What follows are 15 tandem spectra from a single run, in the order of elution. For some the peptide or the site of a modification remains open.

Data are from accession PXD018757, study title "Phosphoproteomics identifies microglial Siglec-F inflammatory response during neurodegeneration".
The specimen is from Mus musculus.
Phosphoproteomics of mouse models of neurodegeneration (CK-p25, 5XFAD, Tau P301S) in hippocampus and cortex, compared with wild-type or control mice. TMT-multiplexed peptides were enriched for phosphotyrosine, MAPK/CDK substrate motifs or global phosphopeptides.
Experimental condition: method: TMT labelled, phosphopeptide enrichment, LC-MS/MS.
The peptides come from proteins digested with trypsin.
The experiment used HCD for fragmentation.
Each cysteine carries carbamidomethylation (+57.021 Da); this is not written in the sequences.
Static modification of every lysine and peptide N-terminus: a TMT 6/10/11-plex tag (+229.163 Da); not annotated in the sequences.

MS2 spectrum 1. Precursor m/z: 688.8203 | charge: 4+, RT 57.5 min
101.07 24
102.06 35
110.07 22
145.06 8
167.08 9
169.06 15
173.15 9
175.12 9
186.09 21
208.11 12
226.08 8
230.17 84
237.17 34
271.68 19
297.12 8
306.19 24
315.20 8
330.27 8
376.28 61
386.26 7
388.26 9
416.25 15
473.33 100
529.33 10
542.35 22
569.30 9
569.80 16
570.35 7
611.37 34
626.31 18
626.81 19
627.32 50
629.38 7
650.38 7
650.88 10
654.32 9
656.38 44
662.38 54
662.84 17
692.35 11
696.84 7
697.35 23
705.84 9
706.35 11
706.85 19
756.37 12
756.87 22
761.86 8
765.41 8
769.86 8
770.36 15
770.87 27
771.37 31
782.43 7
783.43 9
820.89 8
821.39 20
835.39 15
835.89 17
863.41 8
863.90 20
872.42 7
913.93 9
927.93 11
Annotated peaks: immonium Q = 101.07, immonium E = 102.06, immonium H = 110.07, int. SG = 145.06, int. GQ = 186.09, cleaved tag = 230.17, y2^2+ = 237.17, y3-98^2+ = 271.68, y4-98^2+ = 315.20, y1 = 376.28, a1 = 388.26, b1 = 416.25, y2 = 473.33, b2 = 529.33, y3-98 = 542.35, b8^2+ = 569.80, b9^2+ = 627.32, y4-98 = 629.38, b10-17^2+ = 654.32, b10^2+ = 662.84, b11-18^2+ = 697.35, b11^2+ = 706.35, b12-18^2+ = 761.86, b12^2+ = 770.87, b12^2+ 13C = 771.37, b13^2+ = 835.39, b13^2+ 13C = 835.89, b14^2+ = 863.90, b15^2+ = 927.93
Call: WLHSGRGDDASEEGQNGSS(ph)PK (prob. 0.90)
Modifications: phosphorylation on S19 | Source protein: Alpha-adducin (Add1, Q9QYC0) | Protein's organism: Mus musculus | Order not fixed by the main ion series: H3-D8, N16-S19

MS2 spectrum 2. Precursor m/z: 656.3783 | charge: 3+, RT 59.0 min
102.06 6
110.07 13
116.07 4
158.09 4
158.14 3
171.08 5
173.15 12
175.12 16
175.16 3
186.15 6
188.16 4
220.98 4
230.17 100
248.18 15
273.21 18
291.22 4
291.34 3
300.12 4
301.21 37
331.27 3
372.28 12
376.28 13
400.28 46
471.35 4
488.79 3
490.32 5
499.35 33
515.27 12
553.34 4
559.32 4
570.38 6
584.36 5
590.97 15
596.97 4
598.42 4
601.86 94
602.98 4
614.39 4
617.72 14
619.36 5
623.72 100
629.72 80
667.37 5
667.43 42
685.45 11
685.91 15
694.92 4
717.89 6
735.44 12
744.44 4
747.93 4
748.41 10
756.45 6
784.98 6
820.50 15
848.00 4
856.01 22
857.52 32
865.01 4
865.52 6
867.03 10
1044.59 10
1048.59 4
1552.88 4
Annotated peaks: immonium E = 102.06, cleaved tag = 230.17, a1 = 273.21, b1 = 301.21, a2 = 372.28, y1 = 376.28, b2 = 400.28, a3 = 471.35, y2 = 490.32, b3 = 499.35, y5^2+ = 553.34, b4 = 598.42, y6^2+ = 601.86, y3 = 619.36, precursor-98^3+ = 623.72, b5-98 = 667.43, y8-98^2+ = 685.91, y9-98^2+ = 735.44, y4 = 748.41, y10-98^2+ = 784.98
Call: AVVVS(ph)PKEENK (prob. 0.99)
Modifications: phosphorylation on S5 | Source protein: Cyclin-K (Ccnk, O88874) | Protein's organism: Mus musculus | Order not fixed by the main ion series: none

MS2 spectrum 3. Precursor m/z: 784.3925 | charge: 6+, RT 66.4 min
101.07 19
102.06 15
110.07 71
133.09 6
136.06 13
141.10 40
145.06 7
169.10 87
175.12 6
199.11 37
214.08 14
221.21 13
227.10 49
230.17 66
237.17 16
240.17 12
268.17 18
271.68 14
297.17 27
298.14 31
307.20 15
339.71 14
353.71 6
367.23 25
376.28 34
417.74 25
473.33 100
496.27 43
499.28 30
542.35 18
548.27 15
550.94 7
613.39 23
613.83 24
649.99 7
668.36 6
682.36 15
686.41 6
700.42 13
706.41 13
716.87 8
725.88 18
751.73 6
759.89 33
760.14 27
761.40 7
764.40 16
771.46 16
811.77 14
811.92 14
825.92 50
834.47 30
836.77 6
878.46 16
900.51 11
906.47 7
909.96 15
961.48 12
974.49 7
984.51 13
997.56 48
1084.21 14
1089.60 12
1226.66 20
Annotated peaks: immonium Q = 101.07, immonium E = 102.06, immonium H = 110.07, int. PA-28 = 141.10, int. SG = 145.06, int. PA = 169.10, int. EP-28 = 199.11, int. EP = 227.10, cleaved tag = 230.17, y2^2+ = 237.17, int. PAV = 268.17, y3-98^2+ = 271.68, b3^2+ = 297.17, int. AEP = 298.14, y4-98^2+ = 307.20, b4^2+ = 353.71, b1 = 367.23, y1 = 376.28, b5^2+ = 417.74, y2 = 473.33, b2 = 496.27, y8-98^2+ = 499.28, y3-98 = 542.35, y8^2+ = 548.27, b13^3+ = 550.94, y4-98 = 613.39, b9^2+ = 613.83, b16^3+ = 649.99, b10^2+ = 682.36, y5-98 = 700.42, b4 = 706.41, b11-18^2+ = 716.87, b11^2+ = 725.88, b12^2+ = 761.40, y6-98 = 771.46, b19^3+ = 811.77, b13^2+ = 825.92, b5 = 834.47, b21^3+ = 878.46, y7-98 = 900.51, b15^2+ = 909.96, b16^2+ = 974.49, y8-98 = 997.56, b8 = 1089.60, b9 = 1226.66
Call: HEPLQPSAHHSAEPAEAGKAETSESSGSAPAVPEASAS(ph)PK (prob. 0.99)
Modifications: phosphorylation on S38 | Source protein: Methyl-CpG-binding protein 2 (Mecp2, Q9Z2D6) | Protein's organism: Mus musculus | Order not fixed by the main ion series: P6-A8, P14-A15, A17-K19, A20-E21, T22-V32, P33-S38

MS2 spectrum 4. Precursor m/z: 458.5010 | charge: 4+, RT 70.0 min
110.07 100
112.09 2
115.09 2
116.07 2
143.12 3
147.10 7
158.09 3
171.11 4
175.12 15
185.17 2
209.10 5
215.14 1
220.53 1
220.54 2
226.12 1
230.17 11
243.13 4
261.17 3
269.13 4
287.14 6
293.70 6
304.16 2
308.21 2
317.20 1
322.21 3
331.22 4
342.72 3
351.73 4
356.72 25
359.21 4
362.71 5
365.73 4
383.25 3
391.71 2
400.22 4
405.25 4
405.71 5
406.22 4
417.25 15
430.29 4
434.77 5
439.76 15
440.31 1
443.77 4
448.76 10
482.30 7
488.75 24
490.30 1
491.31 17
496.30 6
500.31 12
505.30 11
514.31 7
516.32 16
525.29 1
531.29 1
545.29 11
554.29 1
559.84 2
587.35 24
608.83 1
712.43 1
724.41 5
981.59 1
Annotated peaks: immonium H = 110.07, immonium R-17 = 112.09, int. AV-28 = 143.12, y1-17 = 158.09, int. AV = 171.11, y1 = 175.12, int. HA = 209.10, int. LE-28 = 215.14, cleaved tag = 230.17, int. LE = 243.13, y2-17 = 287.14, b3^2+ = 293.70, y2 = 304.16, b1 = 317.20, b4^2+ = 322.21, b5-98^2+ = 356.72, y6^2+ = 362.71, y3-17 = 400.22, b6-98^2+ = 405.25, b5^2+ = 405.71, y3 = 417.25, b2 = 430.29, b7-98^2+ = 448.76, b7-18^2+ = 488.75, b8-98^2+ = 505.30, y4 = 516.32, b8-18^2+ = 545.29, b8^2+ = 554.29, y5 = 587.35, b5-98 = 712.43, y6 = 724.41
Call: SIRGS(ph)PSLHAVLER (prob. 0.99)
Modifications: phosphorylation on S5 | Source protein: Diacylglycerol lipase-alpha (Dagla, Q6WQJ1) | Protein's organism: Mus musculus | Order not fixed by the main ion series: P6-L8

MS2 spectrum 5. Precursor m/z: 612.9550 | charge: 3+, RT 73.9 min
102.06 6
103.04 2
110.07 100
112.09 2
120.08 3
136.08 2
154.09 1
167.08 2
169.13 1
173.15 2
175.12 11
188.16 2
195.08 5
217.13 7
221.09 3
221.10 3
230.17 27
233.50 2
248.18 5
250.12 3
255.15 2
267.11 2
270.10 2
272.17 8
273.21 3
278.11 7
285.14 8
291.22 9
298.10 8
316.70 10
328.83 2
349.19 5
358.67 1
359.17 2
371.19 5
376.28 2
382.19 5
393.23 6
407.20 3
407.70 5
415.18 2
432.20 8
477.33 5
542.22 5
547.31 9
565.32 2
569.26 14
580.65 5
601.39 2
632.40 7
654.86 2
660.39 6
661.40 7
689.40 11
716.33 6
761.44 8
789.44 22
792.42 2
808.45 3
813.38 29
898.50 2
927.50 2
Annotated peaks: immonium E = 102.06, immonium H = 110.07, immonium R-17 = 112.09, immonium F = 120.08, immonium Y = 136.08, y1 = 175.12, cleaved tag = 230.17, y2-17 = 255.15, int. EH = 267.11, int. HC-28 = 270.10, y2 = 272.17, y4^2+ = 285.14, int. HC = 298.10, y5^2+ = 358.67, int. HPF = 382.19, b1 = 393.23, y6^2+ = 407.20, y3-17 = 415.18, y3 = 432.20, int. PFHC = 542.22, b3-98 = 547.31, y4 = 569.26, b4-98 = 660.39, y5 = 716.33, b5-98 = 789.44, y6 = 813.38
Call: YAT(ph)LEHPFHCPR (prob. 0.99)
Modifications: phosphorylation on T3 | Source protein: Frizzled-2 (Fzd2, Q9JIP6) | Protein's organism: Mus musculus | Order not fixed by the main ion series: A2-H6

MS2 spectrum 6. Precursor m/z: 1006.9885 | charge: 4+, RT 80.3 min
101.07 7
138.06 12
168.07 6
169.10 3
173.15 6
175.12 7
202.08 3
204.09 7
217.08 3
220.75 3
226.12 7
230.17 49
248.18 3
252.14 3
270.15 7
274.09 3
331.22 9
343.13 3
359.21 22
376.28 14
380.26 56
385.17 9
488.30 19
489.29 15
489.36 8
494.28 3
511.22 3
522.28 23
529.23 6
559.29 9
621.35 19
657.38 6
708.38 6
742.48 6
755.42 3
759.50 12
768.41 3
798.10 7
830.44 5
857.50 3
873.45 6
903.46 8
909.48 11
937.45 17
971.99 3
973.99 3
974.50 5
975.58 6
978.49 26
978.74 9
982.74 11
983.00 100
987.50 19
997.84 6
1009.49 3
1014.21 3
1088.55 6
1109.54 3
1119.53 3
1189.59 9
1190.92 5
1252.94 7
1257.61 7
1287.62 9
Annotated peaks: immonium Q = 101.07, cleaved tag = 230.17, a1 = 331.22, b1 = 359.21, y1 = 376.28, y5^2+ = 380.26, y7^2+ = 488.30, y2 = 489.36, a2 = 494.28, b2 = 522.28, b3 = 621.35, b4 = 708.38, y5-17 = 742.48, y5 = 759.50, y6-17 = 857.50, b6 = 937.45, y7 = 975.58, b8 = 1109.54
Call: EYVSNDATQSDDEEKLQS(ph)QQTDTDGGRLK (prob. 0.30); alternatively EYVSNDATQS(ph)DDEEKLQSQQTDTDGGRLK (prob. 0.30); alternatively EYVSNDATQSDDEEKLQSQQT(ph)DTDGGRLK (prob. 0.20); alternatively none of these (prob. 0.20)
Source protein: WD repeat-containing protein 44 (Wdr44, Q6NVE8) | Protein's organism: Mus musculus

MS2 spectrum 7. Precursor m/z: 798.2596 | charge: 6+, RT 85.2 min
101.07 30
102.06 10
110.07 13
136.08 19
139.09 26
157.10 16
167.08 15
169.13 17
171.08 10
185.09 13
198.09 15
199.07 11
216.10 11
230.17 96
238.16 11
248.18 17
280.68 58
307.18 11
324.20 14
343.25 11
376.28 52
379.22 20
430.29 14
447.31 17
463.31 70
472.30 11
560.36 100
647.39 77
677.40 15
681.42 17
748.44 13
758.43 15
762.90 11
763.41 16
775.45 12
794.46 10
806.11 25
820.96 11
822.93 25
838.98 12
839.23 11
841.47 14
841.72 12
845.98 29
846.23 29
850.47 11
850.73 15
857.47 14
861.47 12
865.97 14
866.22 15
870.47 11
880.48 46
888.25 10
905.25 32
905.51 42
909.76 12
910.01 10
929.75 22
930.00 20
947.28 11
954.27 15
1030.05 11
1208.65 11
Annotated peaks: immonium Q = 101.07, immonium E = 102.06, cleaved tag = 230.17, y3^2+ = 280.68, y4^2+ = 324.20, b1 = 343.25, y1 = 376.28, y5-18^2+ = 379.22, y2 = 463.31, b2 = 472.30, y3 = 560.36, y4 = 647.39, y5-17 = 758.43, y5 = 775.45, b15^3+ = 806.11, b10^2+ = 822.93, b5 = 857.47, b11-18^2+ = 870.47, b14^2+ = 1030.05, b15^2+ = 1208.65
Call: LEQEQEGEKDIATEKPGS(ph)PVKSTPAS(ph)PVQSPSK (prob. 0.25); alternatively LEQEQEGEKDIATEKPGSPVKST(ph)PAS(ph)PVQSPSK (prob. 0.25); alternatively LEQEQEGEKDIATEKPGS(ph)PVKST(ph)PASPVQSPSK (prob. 0.15); alternatively LEQEQEGEKDIATEKPGSPVKS(ph)TPAS(ph)PVQSPSK (prob. 0.10); alternatively none of these (prob. 0.25)

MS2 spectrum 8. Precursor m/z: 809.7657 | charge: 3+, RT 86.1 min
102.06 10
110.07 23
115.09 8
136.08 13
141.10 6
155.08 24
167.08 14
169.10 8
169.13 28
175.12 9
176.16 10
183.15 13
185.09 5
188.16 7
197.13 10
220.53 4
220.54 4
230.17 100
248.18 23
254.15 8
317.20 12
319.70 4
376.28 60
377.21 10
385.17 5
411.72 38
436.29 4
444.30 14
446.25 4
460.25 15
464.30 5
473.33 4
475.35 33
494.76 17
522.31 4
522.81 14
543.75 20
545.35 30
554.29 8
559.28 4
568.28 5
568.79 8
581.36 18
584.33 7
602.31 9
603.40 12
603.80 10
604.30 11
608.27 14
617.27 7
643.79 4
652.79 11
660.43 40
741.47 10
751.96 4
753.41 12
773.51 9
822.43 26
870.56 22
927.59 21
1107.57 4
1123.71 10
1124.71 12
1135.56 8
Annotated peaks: immonium E = 102.06, immonium H = 110.07, int. AP-28 = 141.10, int. GP = 155.08, int. PS-18 = 167.08, int. AP = 169.10, int. PV-28 = 169.13, int. PS = 185.09, int. PV = 197.13, cleaved tag = 230.17, int. PVG = 254.15, b4^2+ = 319.70, y1 = 376.28, b5^2+ = 377.21, int. PSEA = 385.17, b6-98^2+ = 411.72, b2 = 444.30, b7-98^2+ = 460.25, y7^2+ = 464.30, y2 = 475.35, b8-18^2+ = 543.75, b9-98^2+ = 568.28, b3 = 581.36, y3 = 603.40, b10-98^2+ = 603.80, b10-98^2+ 13C = 604.30, b9-18^2+ = 608.27, b9^2+ = 617.27, b10-18^2+ = 643.79, b10^2+ = 652.79, y4 = 660.43, b5 = 753.41, y5 = 773.51, b6-98 = 822.43, y6 = 870.56, y7 = 927.59, y9 = 1123.71, y9 13C = 1124.71, b9-98 = 1135.56
Call: LTHGDS(ph)PSEAPVGPLGQVK (prob. 0.99)
Modifications: phosphorylation on S6 | Source protein: Extended synaptotagmin-1 (Esyt1, Q3U7R1) | Protein's organism: Mus musculus | Order not fixed by the main ion series: L1-T2, S6-E9, P11-V12

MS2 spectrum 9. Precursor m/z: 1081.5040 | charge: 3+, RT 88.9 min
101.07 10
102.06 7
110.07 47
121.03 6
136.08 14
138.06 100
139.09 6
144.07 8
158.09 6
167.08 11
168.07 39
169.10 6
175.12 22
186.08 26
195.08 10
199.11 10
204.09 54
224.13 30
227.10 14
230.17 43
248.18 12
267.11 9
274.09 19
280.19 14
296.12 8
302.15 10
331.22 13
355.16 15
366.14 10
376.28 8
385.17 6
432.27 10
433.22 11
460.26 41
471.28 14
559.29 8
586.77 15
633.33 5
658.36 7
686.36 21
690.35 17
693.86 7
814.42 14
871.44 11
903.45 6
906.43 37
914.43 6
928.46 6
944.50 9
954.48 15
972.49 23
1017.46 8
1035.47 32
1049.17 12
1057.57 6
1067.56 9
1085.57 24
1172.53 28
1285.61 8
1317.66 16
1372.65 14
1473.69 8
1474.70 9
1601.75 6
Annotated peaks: immonium Q = 101.07, immonium E = 102.06, immonium H = 110.07, immonium Y = 136.08, y1-17 = 158.09, y1 = 175.12, int. EP-28 = 199.11, int. EP = 227.10, cleaved tag = 230.17, int. HE = 267.11, b1 = 331.22, int. PEQ = 355.16, a2 = 432.27, y4 = 433.22, b2 = 460.26, y11^2+ = 586.77, y6 = 633.33, a4 = 658.36, b4 = 686.36, y7 = 690.35, b5 = 814.42, b6 = 871.44, y9 = 906.43, y17^2+ = 914.43, a7 = 944.50, b7-18 = 954.48, b7 = 972.49, y10-18 = 1017.46, y10 = 1035.47, a8 = 1057.57, b8-18 = 1067.56, b8 = 1085.57, y11 = 1172.53, y12 = 1285.61, b10-98 = 1317.66, y13 = 1372.65, y14 = 1473.69, y14 13C = 1474.70, y15 = 1601.75
Call: TEPEQGTLYS(ph)PEQTSLHESEGSLGNSR (prob. 0.98)
Modifications: phosphorylation on S10 | Source protein: Plakophilin-4 (Pkp4, Q68FH0) | Protein's organism: Mus musculus | Order not fixed by the main ion series: P3-E4, Y9-S10, P11-E12, S19-E20, S22-L23, G24-S26

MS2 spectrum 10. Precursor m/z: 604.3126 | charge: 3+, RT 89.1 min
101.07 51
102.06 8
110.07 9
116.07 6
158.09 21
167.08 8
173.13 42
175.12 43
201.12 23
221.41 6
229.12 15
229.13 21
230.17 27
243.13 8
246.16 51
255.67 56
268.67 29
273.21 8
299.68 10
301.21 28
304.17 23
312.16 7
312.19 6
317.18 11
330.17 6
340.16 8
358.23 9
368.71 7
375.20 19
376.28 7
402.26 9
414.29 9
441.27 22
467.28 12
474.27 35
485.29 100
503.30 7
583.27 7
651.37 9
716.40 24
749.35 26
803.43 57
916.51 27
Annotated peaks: immonium Q = 101.07, immonium E = 102.06, y1-17 = 158.09, int. LS-28 = 173.13, y1 = 175.12, int. LS = 201.12, int. EV = 229.12, y2-17 = 229.13, cleaved tag = 230.17, int. IE = 243.13, y2 = 246.16, a1 = 273.21, b1 = 301.21, int. SIE-18 = 312.16, int. SIE = 330.17, y3 = 375.20, b2 = 402.26, y4 = 474.27, b3-98 = 485.29, b3 = 583.27, y6 = 716.40, b5-18 = 749.35, y7 = 803.43, y8 = 916.51
Call: ATT(ph)PSQLSIEVEAR (prob. 0.80); alternatively ATTPS(ph)QLSIEVEAR (prob. 0.15)
Source protein: NHS-like protein 2 (Nhsl2, B1AXH1) | Protein's organism: Mus musculus

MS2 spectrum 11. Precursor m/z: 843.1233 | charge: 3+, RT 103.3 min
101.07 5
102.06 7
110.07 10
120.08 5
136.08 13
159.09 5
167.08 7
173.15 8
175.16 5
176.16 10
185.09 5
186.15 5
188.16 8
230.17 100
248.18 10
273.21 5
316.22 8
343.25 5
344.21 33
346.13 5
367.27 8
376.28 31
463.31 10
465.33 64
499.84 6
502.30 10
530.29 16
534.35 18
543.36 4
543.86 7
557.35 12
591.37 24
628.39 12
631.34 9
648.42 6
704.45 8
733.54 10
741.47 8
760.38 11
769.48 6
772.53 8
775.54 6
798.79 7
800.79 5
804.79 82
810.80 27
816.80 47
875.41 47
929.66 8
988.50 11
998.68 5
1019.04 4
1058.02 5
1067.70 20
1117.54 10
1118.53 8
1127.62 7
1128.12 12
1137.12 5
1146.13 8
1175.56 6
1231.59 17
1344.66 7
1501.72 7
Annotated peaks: immonium E = 102.06, immonium W = 159.09, cleaved tag = 230.17, a1 = 316.22, b1 = 344.21, int. TED = 346.13, y2^2+ = 367.27, y1 = 376.28, y4^2+ = 465.33, y5-98^2+ = 499.84, a2 = 502.30, b2 = 530.29, y6-98^2+ = 543.36, b3 = 631.34, y2 = 733.54, b4 = 760.38, b5 = 875.41, y4 = 929.66, b6 = 988.50, y5-98 = 998.68, b7 = 1117.54, b9 = 1231.59, b10 = 1344.66
Call: NWTEDIEGGISS(ph)PVKK (prob. 0.99)
Modifications: phosphorylation on S12 | Source protein: Nuclear factor 1 C-type (Nfic, P70255) | Protein's organism: Mus musculus | Order not fixed by the main ion series: S11-S12, P13-V14

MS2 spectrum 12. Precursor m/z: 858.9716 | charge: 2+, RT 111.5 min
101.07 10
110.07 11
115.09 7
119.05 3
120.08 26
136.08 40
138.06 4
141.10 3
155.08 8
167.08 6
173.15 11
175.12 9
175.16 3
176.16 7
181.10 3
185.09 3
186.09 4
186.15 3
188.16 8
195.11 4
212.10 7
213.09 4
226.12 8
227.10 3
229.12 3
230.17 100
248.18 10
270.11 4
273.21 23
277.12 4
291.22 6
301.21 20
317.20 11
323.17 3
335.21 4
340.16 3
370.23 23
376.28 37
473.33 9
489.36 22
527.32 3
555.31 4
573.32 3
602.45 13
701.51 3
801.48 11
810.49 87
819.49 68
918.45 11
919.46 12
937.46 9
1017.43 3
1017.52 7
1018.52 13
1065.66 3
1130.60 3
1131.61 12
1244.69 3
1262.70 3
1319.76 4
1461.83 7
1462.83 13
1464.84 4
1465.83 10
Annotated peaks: immonium Q = 101.07, immonium F = 120.08, cleaved tag = 230.17, a1 = 273.21, b1 = 301.21, b2-18 = 370.23, y1 = 376.28, y2 = 489.36, b4-18 = 555.31, b4 = 573.32, y3 = 602.45, y4 = 701.51, b7-98 = 918.45, b7-98 13C = 919.46, b8-98 = 1017.52, b9-98 = 1130.60
Call: ASGQS(ph)FEVILK (prob. 0.60); alternatively AS(ph)GQSFEVILK (prob. 0.35)
Source protein: Stathmin-3 (Stmn3, O70166) | Protein's organism: Mus musculus

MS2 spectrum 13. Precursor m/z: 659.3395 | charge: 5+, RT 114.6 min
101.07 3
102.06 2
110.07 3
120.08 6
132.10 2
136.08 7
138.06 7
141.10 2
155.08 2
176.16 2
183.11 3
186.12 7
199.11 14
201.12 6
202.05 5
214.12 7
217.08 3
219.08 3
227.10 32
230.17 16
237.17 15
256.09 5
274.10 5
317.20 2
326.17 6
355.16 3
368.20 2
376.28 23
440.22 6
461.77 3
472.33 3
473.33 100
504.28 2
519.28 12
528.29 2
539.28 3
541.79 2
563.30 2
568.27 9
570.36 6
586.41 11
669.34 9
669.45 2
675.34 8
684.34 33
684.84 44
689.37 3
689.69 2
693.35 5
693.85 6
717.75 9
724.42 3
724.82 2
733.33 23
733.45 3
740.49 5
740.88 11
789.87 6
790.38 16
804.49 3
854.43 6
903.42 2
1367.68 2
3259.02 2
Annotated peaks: immonium Q = 101.07, immonium E = 102.06, int. TV-18 = 183.11, int. VN-28 = 186.12, int. PE-28 = 199.11, int. TV = 201.12, int. VN = 214.12, int. DT = 217.08, int. AM(ox) = 219.08, int. PE = 227.10, cleaved tag = 230.17, y2^2+ = 237.17, int. GDT-18 = 256.09, int. GDT = 274.10, b1 = 317.20, int. DLP = 326.17, y1 = 376.28, int. PEVN = 440.22, b7-98^2+ = 461.77, y2 = 473.33, b8-98^2+ = 519.28, int. PEVNV = 539.28, b8^2+ = 568.27, b3 = 570.36, y3 = 586.41, y4-64 = 669.45, b11-98^2+ = 684.34, b11-98^2+ 13C = 684.84, b11-17^2+ = 724.82, b11^2+ = 733.33, y4 = 733.45, y5-64 = 740.49, b12-98^2+ = 740.88, b12^2+ = 789.87, y5 = 804.49, b6-18 = 903.42, b11-98 = 1367.68
Call: SPRPS(ph)SVDSQDLPEVNVGDTVAM(ox)LPK (prob. 0.45); alternatively SPRPSS(ph)VDSQDLPEVNVGDTVAM(ox)LPK (prob. 0.45)
Source protein: Protein FAM131A (Fam131a, Q8BWU3) | Protein's organism: Mus musculus

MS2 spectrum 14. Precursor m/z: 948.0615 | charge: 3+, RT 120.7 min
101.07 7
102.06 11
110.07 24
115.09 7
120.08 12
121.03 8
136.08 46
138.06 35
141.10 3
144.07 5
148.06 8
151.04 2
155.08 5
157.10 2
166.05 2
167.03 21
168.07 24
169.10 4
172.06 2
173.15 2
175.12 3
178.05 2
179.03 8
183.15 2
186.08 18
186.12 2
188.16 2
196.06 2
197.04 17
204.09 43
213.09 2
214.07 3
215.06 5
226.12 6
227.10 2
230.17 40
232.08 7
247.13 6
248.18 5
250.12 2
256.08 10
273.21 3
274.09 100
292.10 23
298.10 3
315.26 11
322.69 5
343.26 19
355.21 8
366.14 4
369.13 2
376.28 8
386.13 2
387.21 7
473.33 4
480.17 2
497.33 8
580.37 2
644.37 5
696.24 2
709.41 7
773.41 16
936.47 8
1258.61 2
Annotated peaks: immonium Q = 101.07, immonium E = 102.06, immonium H = 110.07, immonium F = 120.08, immonium Y = 136.08, y1 = 148.06, cleaved tag = 230.17, y2 = 247.13, a1 = 315.26, b1 = 343.26, int. CHA = 369.13, b3 = 497.33, b4-64 = 580.37, b4 = 644.37, b5-64 = 709.41, b5 = 773.41, b6 = 936.47, b10-64 = 1258.61
Call: LPGM(ox)EYVDGDFQCHAFDS(ph)SNVE (prob. 0.45); alternatively LPGM(ox)EYVDGDFQCHAFDSS(ph)NVE (prob. 0.40)
Source protein: Insulin-like growth factor-binding protein 5 (Igfbp5, Q07079) | Protein's organism: Mus musculus

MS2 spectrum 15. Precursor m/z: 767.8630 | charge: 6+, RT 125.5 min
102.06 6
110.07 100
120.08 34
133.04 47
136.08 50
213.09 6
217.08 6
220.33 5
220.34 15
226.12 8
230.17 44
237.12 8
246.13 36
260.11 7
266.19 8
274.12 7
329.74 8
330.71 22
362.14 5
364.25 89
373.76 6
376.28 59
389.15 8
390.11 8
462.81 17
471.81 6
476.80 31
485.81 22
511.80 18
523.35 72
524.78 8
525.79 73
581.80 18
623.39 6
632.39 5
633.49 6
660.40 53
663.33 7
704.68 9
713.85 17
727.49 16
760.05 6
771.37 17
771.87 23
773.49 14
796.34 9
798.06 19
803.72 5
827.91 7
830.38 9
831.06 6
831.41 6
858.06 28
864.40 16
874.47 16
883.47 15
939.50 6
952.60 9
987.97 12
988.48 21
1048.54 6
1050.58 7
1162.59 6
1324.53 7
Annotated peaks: immonium E = 102.06, immonium H = 110.07, immonium F = 120.08, immonium C(cam) = 133.04, immonium Y = 136.08, int. DT = 217.08, int. PQ = 226.12, cleaved tag = 230.17, int. CL-28 = 246.13, int. VC = 260.11, int. CL = 274.12, b2^2+ = 329.74, y3^2+ = 330.71, b3-98^2+ = 364.25, y1 = 376.28, int. CLD = 389.15, int. NCD = 390.11, b5-98^2+ = 476.80, y2 = 523.35, y6^2+ = 524.78, b5^2+ = 525.79, y7^2+ = 581.80, b8-98^2+ = 623.39, y3 = 660.40, y8^2+ = 663.33, b14^3+ = 704.68, y9^2+ = 713.85, b3-98 = 727.49, y10^2+ = 771.37, y10^2+ 13C = 771.87, y4 = 773.49, y11^2+ = 827.91, b17^3+ = 830.38, y18^3+ = 831.06, b12-98^2+ = 874.47, b5-98 = 952.60, b13^2+ = 987.97, b13^2+ 13C = 988.48, y6 = 1048.54, b5 = 1050.58, y7 = 1162.59
Call: AKS(ph)PQPPVEEEDEHFDDTVVCLDTYNCDLHFK (prob. 0.99)
Modifications: phosphorylation on S3 | Source protein: Heterogeneous nuclear ribonucleoprotein U (Hnrnpu, Q8VEK3) | Protein's organism: Mus musculus | Order not fixed by the main ion series: A1-K2, S3-Q5, P6-E13, F15-D17, T18-C21, C27-D28